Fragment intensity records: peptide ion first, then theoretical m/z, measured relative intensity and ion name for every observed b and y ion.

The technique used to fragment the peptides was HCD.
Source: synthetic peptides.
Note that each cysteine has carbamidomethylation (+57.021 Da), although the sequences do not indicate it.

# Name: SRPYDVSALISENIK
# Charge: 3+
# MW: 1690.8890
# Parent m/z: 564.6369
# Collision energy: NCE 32
#	mass/charge	rel. int.	annotation
1	147.113	7	y(1)+
2	244.140	6	b(2)+
3	260.197	6	y(2)+
4	310.145	4	b(5)++
5	352.203	6	y(6)++
6	359.680	6	b(6)++
7	374.240	13	y(3)+
8	403.196	15	b(7)++
9	438.714	8	b(8)++
10	495.256	6	b(9)++
11	503.282	15	y(4)+
12	504.257	2	b(4)+
13	590.314	100	y(5)+
14	619.283	59	b(5)+
15	703.398	88	y(6)+
16	718.352	25	b(6)+
17	805.384	23	b(7)+
18	816.483	34	y(7)+
19	876.421	81	b(8)+
20	887.520	15	y(8)+
21	974.552	8	y(9)+
22	989.505	38	b(9)+

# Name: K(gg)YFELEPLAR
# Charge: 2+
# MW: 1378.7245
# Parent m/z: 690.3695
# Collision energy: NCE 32
#	mass/charge	rel. int.	annotation
1	175.119	14	y(1)+
2	246.156	3	y(2)+
3	406.208	12	b(2)+
4	456.293	36	y(4)+
5	553.277	10	b(3)+
6	585.336	17	y(5)+
7	682.320	4	b(4)+
8	698.420	24	y(6)+
9	795.404	2	b(5)+
10	827.462	33	y(7)+
11	924.446	5	b(6)+
12	974.531	100	y(8)+
13	1137.594	33	y(9)+

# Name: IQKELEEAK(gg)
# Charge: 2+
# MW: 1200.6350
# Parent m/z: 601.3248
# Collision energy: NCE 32
#	mass/charge	rel. int.	annotation
1	242.150	55	b(2)+
2	261.156	100	y(1)+
3	332.193	60	y(2)+
4	370.245	4	b(3)+
5	461.235	11	y(3)+
6	480.753	2	y(7)++
7	499.287	21	b(4)+
8	590.278	15	y(4)+
9	612.372	11	b(5)+
10	703.362	10	y(5)+
11	741.414	14	b(6)+
12	832.405	11	y(6)+
13	870.457	13	b(7)+
14	941.494	20	b(8)+
15	960.500	83	y(7)+
16	1088.558	10	y(8)+

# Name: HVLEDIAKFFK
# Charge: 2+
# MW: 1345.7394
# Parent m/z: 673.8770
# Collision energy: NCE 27
#	mass/charge	rel. int.	annotation
1	147.113	9	y(1)+
2	237.135	62	b(2)+
3	294.181	12	y(2)+
4	350.219	8	b(3)+
5	441.250	9	y(3)+
6	479.261	4	b(4)+
7	527.290	5	b(9)++
8	594.288	8	b(5)+
9	600.824	7	b(10)++
10	605.348	8	y(10)++
11	640.382	5	y(5)+
12	707.372	6	b(6)+
13	753.466	7	y(6)+
14	778.409	6	b(7)+
15	868.493	4	y(7)+
16	906.504	7	b(8)+
17	997.535	16	y(8)+
18	1053.573	7	b(9)+
19	1110.619	100	y(9)+
20	1209.688	16	y(10)+

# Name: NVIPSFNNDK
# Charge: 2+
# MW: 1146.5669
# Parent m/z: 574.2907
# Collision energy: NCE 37
#	mass/charge	rel. int.	annotation
1	147.113	8	y(1)+
2	214.119	100	b(2)+
3	262.140	3	y(2)+
4	327.203	17	b(3)+
5	376.183	13	y(3)+
6	411.193	13	y(7)++
7	490.226	19	y(4)+
8	637.294	17	y(5)+
9	724.326	22	y(6)+
10	821.379	79	y(7)+
11	934.463	10	y(8)+

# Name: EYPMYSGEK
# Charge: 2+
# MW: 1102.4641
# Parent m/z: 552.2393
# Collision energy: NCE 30
#	mass/charge	rel. int.	annotation
1	147.113	4	y(1)+
2	293.113	6	b(2)+
3	333.177	4	y(3)+
4	406.186	100	y(7)++
5	420.209	15	y(4)+
6	487.718	2	y(8)++
7	583.272	34	y(5)+
8	714.313	28	y(6)+
9	811.365	75	y(7)+

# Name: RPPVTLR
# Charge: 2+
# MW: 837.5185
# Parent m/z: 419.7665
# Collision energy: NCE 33
#	mass/charge	rel. int.	annotation
1	175.119	96	y(1)+
2	254.161	4	b(2)+
3	288.203	7	y(2)+
4	293.190	12	y(5)++
5	341.716	32	y(6)++
6	389.251	5	y(3)+
7	450.282	14	b(4)+
8	488.319	5	y(4)+
9	551.330	25	b(5)+
10	585.372	47	y(5)+
11	664.414	22	b(6)+
12	682.425	100	y(6)+

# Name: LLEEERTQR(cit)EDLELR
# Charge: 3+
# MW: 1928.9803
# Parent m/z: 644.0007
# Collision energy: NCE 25
#	mass/charge	rel. int.	annotation
1	227.175	27	b(2)+
2	288.203	3	y(2)+
3	356.218	3	b(3)+
4	417.246	1	y(3)+
5	466.246	1	y(7)++
6	485.261	1	b(4)+
7	530.330	3	y(4)+
8	578.801	1	b(9)++
9	643.323	3	b(10)++
10	645.357	4	y(5)+
11	658.849	2	y(10)++
12	700.836	1	b(11)++
13	723.371	8	y(11)++
14	774.399	5	y(6)+
15	787.892	19	y(12)++
16	821.900	2	b(13)++
17	852.413	100	y(13)++
18	908.955	19	y(14)++
19	931.484	1	y(7)+
20	999.511	1	b(8)+

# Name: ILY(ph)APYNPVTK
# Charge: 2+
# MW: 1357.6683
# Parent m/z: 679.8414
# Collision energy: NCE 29
#	mass/charge	rel. int.	annotation
1	147.113	10	y(1)+
2	227.175	38	b(2)+
3	248.160	9	y(2)+
4	409.724	9	y(7)++
5	444.282	33	y(4)+
6	470.205	54	b(3)+
7	541.242	25	b(4)+
8	558.325	11	y(5)+
9	623.299	43	y(10)++
10	721.388	4	y(6)+
11	818.441	92	y(7)+
12	889.478	48	y(8)+
13	915.401	8	b(7)+
14	1132.507	100	y(9)+
15	1245.592	8	y(10)+

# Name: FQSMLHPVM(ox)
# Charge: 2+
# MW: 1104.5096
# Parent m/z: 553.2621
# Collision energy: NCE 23
#	mass/charge	rel. int.	annotation
1	166.053	15	y(1)+
2	265.122	1	y(2)+
3	276.134	54	b(2)+
4	362.174	11	y(3)+
5	363.166	6	b(3)+
6	479.728	9	y(8)++
7	499.233	6	y(4)+
8	607.291	1	b(5)+
9	612.317	6	y(5)+
10	743.358	9	y(6)+
11	744.350	8	b(6)+
12	830.390	100	y(7)+
13	940.471	5	b(8)+
14	958.448	3	y(8)+

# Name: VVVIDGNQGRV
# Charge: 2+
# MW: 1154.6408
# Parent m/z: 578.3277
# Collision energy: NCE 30
#	mass/charge	rel. int.	annotation
1	199.144	100	b(2)+
2	298.213	42	b(3)+
3	331.209	6	y(3)+
4	411.297	2	b(4)+
5	429.725	7	y(8)++
6	459.267	3	y(4)+
7	479.259	10	y(9)++
8	526.324	2	b(5)+
9	528.793	1	y(10)++
10	573.310	4	y(5)+
11	630.332	43	y(6)+
12	745.359	94	y(7)+
13	858.443	76	y(8)+
14	957.511	85	y(9)+
15	1056.580	4	y(10)+

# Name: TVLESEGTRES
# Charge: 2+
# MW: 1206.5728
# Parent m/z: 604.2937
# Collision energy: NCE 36
#	mass/charge	rel. int.	annotation
1	201.123	61	b(2)+
2	314.207	7	b(3)+
3	391.194	3	y(3)+
4	492.241	3	y(4)+
5	549.263	34	y(5)+
6	678.305	17	y(6)+
7	765.337	86	y(7)+
8	894.380	61	y(8)+
9	1007.464	100	y(9)+
10	1106.532	2	y(10)+